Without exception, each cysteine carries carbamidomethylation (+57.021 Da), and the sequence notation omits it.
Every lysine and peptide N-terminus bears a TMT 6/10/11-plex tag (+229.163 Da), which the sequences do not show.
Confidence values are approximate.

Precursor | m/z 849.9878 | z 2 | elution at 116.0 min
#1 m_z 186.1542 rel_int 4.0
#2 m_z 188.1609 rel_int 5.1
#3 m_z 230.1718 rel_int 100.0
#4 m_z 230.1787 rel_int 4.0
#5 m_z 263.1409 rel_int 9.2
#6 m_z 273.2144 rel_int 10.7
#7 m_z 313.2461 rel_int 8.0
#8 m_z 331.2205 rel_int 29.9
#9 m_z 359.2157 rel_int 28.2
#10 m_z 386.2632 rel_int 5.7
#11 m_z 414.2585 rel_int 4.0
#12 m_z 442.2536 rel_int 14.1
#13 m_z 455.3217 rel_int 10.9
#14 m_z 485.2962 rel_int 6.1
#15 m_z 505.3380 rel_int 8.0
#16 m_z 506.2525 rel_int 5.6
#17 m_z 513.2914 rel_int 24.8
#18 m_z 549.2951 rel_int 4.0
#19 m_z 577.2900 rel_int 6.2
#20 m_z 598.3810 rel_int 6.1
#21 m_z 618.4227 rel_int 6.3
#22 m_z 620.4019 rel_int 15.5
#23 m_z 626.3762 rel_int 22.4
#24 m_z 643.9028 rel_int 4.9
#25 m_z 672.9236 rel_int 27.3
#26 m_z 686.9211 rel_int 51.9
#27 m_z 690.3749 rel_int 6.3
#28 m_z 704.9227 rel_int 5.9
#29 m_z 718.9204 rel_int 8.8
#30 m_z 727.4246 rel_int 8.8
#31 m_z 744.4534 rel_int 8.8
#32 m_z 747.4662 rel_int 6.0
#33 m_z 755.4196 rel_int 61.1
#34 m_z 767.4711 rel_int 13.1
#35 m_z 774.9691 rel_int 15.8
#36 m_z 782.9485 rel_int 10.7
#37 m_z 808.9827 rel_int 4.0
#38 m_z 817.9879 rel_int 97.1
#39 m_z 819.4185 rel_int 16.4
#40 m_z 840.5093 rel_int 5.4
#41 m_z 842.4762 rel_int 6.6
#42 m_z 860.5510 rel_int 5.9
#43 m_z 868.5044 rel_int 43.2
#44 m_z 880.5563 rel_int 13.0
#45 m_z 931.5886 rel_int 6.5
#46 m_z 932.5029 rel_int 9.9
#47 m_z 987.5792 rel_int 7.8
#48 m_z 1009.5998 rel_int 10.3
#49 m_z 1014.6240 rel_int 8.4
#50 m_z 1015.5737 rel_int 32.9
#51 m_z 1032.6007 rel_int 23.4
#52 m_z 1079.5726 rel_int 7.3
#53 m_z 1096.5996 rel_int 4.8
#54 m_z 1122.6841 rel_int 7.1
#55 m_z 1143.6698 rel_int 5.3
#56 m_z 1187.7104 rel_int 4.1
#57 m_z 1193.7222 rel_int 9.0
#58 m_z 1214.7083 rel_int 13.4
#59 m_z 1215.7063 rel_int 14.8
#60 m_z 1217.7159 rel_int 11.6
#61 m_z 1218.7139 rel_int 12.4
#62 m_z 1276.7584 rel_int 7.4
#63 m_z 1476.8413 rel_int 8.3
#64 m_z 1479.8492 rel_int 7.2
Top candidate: EM(+15.99)ALELFKPF (secure)
Modified residues: oxidation on M2
Elemental formula: C75[13C]8H129N13[15N]2O20S
Theoretical neutral mass: 1697.9468 Da
Error: +8.4 ppm
Share of listed intensity explained: 63%
Cleavages seen: 8 of 9
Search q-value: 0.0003
Species: Desulfitobacterium hafniense
Termini: one end was not made by the enzyme
Order not fixed by the main ion series: P9-F10
Fragment ions:
#1 m_z 186.1542 rel_int 4.0 id ?
#2 m_z 188.1609 rel_int 5.1 id ?
#3 m_z 230.1718 rel_int 100.0 id whole tag
#4 m_z 230.1787 rel_int 4.0 id ?
#5 m_z 263.1409 rel_int 9.2 id y2
#6 m_z 273.2144 rel_int 10.7 id ?
#7 m_z 313.2461 rel_int 8.0 id ?
#8 m_z 331.2205 rel_int 29.9 id a1
#9 m_z 359.2157 rel_int 28.2 id b1
#10 m_z 386.2632 rel_int 5.7 id ?
#11 m_z 414.2585 rel_int 4.0 id ?
#12 m_z 442.2536 rel_int 14.1 id b2-CH4SO
#13 m_z 455.3217 rel_int 10.9 id ?
#14 m_z 485.2962 rel_int 6.1 id ?
#15 m_z 505.3380 rel_int 8.0 id ?
#16 m_z 506.2525 rel_int 5.6 id b2
#17 m_z 513.2914 rel_int 24.8 id b3-CH4SO
#18 m_z 549.2951 rel_int 4.0 id a3
#19 m_z 577.2900 rel_int 6.2 id b3
#20 m_z 598.3810 rel_int 6.1 id ?
#21 m_z 618.4227 rel_int 6.3 id int. LFK
#22 m_z 620.4019 rel_int 15.5 id y3
#23 m_z 626.3762 rel_int 22.4 id b4-CH4SO
#24 m_z 643.9028 rel_int 4.9 id ?
#25 m_z 672.9236 rel_int 27.3 id ?
#26 m_z 686.9211 rel_int 51.9 id ?
#27 m_z 690.3749 rel_int 6.3 id b4
#28 m_z 704.9227 rel_int 5.9 id ?
#29 m_z 718.9204 rel_int 8.8 id b8++
#30 m_z 727.4246 rel_int 8.8 id ?
#31 m_z 744.4534 rel_int 8.8 id ?
#32 m_z 747.4662 rel_int 6.0 id int. ELFK
#33 m_z 755.4196 rel_int 61.1 id b5-CH4SO
#34 m_z 767.4711 rel_int 13.1 id y4
#35 m_z 774.9691 rel_int 15.8 id ?
#36 m_z 782.9485 rel_int 10.7 id ?
#37 m_z 808.9827 rel_int 4.0 id ?
#38 m_z 817.9879 rel_int 97.1 id parent-CH4SO++
#39 m_z 819.4185 rel_int 16.4 id b5
#40 m_z 840.5093 rel_int 5.4 id ?
#41 m_z 842.4762 rel_int 6.6 id ?
#42 m_z 860.5510 rel_int 5.9 id ?
#43 m_z 868.5044 rel_int 43.2 id b6-CH4SO
#44 m_z 880.5563 rel_int 13.0 id y5
#45 m_z 931.5886 rel_int 6.5 id ?
#46 m_z 932.5029 rel_int 9.9 id b6
#47 m_z 987.5792 rel_int 7.8 id ?
#48 m_z 1009.5998 rel_int 10.3 id y6
#49 m_z 1014.6240 rel_int 8.4 id ?
#50 m_z 1015.5737 rel_int 32.9 id b7-CH4SO
#51 m_z 1032.6007 rel_int 23.4 id ?
#52 m_z 1079.5726 rel_int 7.3 id b7
#53 m_z 1096.5996 rel_int 4.8 id ?
#54 m_z 1122.6841 rel_int 7.1 id y7
#55 m_z 1143.6698 rel_int 5.3 id ?
#56 m_z 1187.7104 rel_int 4.1 id ?
#57 m_z 1193.7222 rel_int 9.0 id y8
#58 m_z 1214.7083 rel_int 13.4 id ?
#59 m_z 1215.7063 rel_int 14.8 id ?
#60 m_z 1217.7159 rel_int 11.6 id ?
#61 m_z 1218.7139 rel_int 12.4 id ?
#62 m_z 1276.7584 rel_int 7.4 id y9-CH4SO
#63 m_z 1476.8413 rel_int 8.3 id ?
#64 m_z 1479.8492 rel_int 7.2 id ?

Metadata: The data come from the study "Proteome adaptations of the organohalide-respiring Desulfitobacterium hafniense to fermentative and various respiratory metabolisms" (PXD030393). The specimen is from Desulfitobacterium hafniense DCB-2. Recorded for this sample: strain: DCB-2; material: cells; extract: OFF-Gel peptide fraction; fraction: 02. Proteins were cut into peptides with trypsin. Mass spectrometer Orbitrap Fusion Lumos, fragmentation HCD.